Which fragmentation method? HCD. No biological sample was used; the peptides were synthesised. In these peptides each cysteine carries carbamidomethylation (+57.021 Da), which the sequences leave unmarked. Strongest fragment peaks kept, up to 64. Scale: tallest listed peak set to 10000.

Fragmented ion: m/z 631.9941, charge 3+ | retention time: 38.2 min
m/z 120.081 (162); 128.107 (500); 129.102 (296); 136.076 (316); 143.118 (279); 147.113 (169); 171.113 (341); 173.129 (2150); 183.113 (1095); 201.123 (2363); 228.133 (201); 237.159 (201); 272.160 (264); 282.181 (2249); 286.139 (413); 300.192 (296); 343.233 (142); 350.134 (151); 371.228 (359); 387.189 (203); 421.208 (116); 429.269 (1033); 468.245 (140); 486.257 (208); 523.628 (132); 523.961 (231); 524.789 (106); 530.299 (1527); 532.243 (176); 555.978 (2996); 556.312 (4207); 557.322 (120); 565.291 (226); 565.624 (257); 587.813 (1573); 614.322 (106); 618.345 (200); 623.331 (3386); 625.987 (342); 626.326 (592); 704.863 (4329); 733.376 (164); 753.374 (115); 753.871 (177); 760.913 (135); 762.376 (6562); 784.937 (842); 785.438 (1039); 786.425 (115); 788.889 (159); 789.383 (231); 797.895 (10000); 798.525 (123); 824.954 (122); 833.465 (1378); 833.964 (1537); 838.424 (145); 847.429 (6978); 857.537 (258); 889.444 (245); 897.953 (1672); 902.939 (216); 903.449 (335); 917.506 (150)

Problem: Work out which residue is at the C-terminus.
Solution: Arginine, R.

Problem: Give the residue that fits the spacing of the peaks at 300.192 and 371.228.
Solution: The separation is 71.036, consistent with alanine (A) at residue mass 71.037.

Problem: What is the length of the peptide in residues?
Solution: It has 18 residues.

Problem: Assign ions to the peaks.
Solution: 857.537 [y8], 429.269 [y8 2+], 530.299 [y10 2+ +SD], 587.813 [y11 2+ +D], 623.331 [y12 2+ +A], 704.863 [y13 2+ +Y], 762.376 [y14 2+ +D], 797.895 [y15 2+ +A], 847.429 [y16 2+ +V], 565.291 [y16 3+], 897.953 [y17 2+ +T], 201.123 [b2 +VT], 300.192 [b3 +V], 371.228 [b4 +A], 486.257 [b5 +D], 614.322 [y12-H2O 2+], 753.374 [y14-H2O 2+], 788.889 [y15-H2O 2+], 789.383 [y15-NH3 2+], 838.424 [y16-H2O 2+], 889.444 [y17-NH3 2+], 183.113 [b2-H2O], 282.181 [b3-H2O], 468.245 [b5-H2O], 173.129 [a2], 343.233 [a4], 625.987 [prec-H2O 3+], 143.118 [internal VA-CO], 171.113 [internal VA], 272.160 [internal TVA], 286.139 [internal VAD], 350.134 [internal ADY], 387.189 [internal TVAD], 136.076 [immonium Y], 565.624 [y16 3+ isotope], 626.326 [prec-H2O 3+ isotope], 753.871 [y14-H2O 2+ isotope]

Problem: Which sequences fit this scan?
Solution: VTVADYADSDLAVVRSGR (confidence 0.99)